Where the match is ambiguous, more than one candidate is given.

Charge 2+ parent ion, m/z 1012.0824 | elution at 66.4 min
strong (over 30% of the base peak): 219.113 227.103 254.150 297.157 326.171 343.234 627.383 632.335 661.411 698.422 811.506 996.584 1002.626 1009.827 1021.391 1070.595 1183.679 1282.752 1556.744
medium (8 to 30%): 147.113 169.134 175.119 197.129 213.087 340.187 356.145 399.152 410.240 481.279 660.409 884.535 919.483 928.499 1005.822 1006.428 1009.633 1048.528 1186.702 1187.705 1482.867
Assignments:
m/z 1070.595: y10
m/z 1183.679: y11
m/z 698.422: y13^2
m/z 1282.752: y12
m/z 884.535: y8
m/z 175.119: y1
m/z 1482.867: y14
Candidate peptides:
* VAAGLESLVLGEGQILAQVR [probable, 90%]
Mods: none
Elemental formula: C89H155N25O28
Theoretical neutral mass: 2022.1473 Da
Error: +1.4 ppm
Matched intensity: 24%
Bond coverage: 7 of 19
Source protein: Glutamyl-tRNA reductase (hemA, P28463)
Protein positions: 103-122
Observed mass: 2022.150 Da
Stretches of unproven order: V1-E6, G11-E12, G13-V19

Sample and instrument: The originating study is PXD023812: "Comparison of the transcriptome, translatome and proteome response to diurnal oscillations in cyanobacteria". Source organism: Synechocystis sp. PCC 6803 substr. GT-I. Sample details: strain: PCC 6803 substrain GT-I; material: cells; medium: BG-11; setting: turbidostat photobioreactor, artificial day-night light regime, 7% CO2. Protease for the digest: trypsin. These are HCD spectra acquired on Q Exactive HF.